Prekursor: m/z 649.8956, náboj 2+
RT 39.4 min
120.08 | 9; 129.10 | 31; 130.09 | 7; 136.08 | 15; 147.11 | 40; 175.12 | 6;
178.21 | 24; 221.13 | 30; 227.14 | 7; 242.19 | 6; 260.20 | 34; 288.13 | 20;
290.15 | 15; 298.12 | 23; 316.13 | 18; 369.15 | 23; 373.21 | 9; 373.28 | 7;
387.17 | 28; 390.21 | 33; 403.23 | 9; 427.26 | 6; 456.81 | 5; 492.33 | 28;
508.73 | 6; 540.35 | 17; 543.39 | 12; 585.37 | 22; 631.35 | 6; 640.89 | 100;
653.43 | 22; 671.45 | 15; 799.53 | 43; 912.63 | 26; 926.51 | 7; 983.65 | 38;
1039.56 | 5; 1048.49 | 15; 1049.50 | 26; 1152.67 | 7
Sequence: EWAIKQGILLK
P(correct): 0.99
Chemical formula: C62H103N15O15
Calculated monoisotopic mass: 1297.7758 Da
Error: +0.6 ppm
Backbone bonds with an ion: 9 of 10
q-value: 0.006
Precursor neutral mass: 1297.777 Da
Order not fixed by the main ion series: G7-I8
Peak labels:
mz,ion
129.10,y1-H2O+
130.09,y1-NH3+
147.11,y1+
242.19,y2-H2O+
260.20,y2+
288.13,a2+
298.12,b2-H2O+
316.13,b2+
369.15,b3-H2O+
373.28,y3+
387.17,b3+
456.81,y8++
492.33,y9++
543.39,y5+
585.37,y10++
640.89,prec-H2O++
671.45,y6+
799.53,y7+
912.63,y8+
926.51,b8+
983.65,y9+
1152.67,b10+

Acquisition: The sample: run type: standard; material: synthetic tryptic peptide pool. Peptides were fragmented with HCD and the spectra were recorded on Orbitrap Fusion ETD. Sample: chemically synthesised peptides.